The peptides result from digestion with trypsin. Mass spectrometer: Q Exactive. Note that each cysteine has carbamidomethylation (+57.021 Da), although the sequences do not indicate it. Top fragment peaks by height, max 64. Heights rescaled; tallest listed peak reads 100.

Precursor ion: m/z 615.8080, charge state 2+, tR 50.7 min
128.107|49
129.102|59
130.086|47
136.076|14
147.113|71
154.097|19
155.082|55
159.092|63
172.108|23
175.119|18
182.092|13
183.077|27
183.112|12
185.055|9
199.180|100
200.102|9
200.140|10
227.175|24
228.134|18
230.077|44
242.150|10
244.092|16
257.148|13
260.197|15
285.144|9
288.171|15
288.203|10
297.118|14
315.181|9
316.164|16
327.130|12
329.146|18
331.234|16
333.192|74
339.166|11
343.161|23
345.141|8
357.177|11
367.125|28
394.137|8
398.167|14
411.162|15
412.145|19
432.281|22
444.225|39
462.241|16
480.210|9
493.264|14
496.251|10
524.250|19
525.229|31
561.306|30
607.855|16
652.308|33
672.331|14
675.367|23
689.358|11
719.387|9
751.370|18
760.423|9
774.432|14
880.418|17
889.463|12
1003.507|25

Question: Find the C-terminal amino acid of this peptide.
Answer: Lysine, K.

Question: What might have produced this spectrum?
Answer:
- QADNLQVEWK	very strong, 99%

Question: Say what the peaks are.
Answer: 129.102: y1-H2O, 130.086: y1-NH3, 147.113: y1, 159.092: W immonium, 172.108: a2, 182.092: b2-H2O, 183.077: b2-NH3, 200.102: b2, 200.140: internal-NL-CO, 228.134: internal-NL, 230.077: internal-DN, 242.150: internal-LQ, 297.118: b3-H2O, 315.181: y2-H2O, 316.164: y2-NH3, 333.192: y2, 339.166: internal-QVE-H2O, 343.161: internal-DNL, 357.177: internal-QVE, 411.162: b4-H2O, 412.145: b4-NH3, 444.225: y3-H2O, 462.241: y3, 524.250: b5-H2O, 525.229: b5-NH3, 561.306: y4, 652.308: b6-H2O, 672.331: y5-NH3, 689.358: y5, 751.370: b7-H2O, 880.418: b8-H2O

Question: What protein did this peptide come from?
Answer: Lipoprotein (TDE_0139, Q73RF0), residues 143 to 152.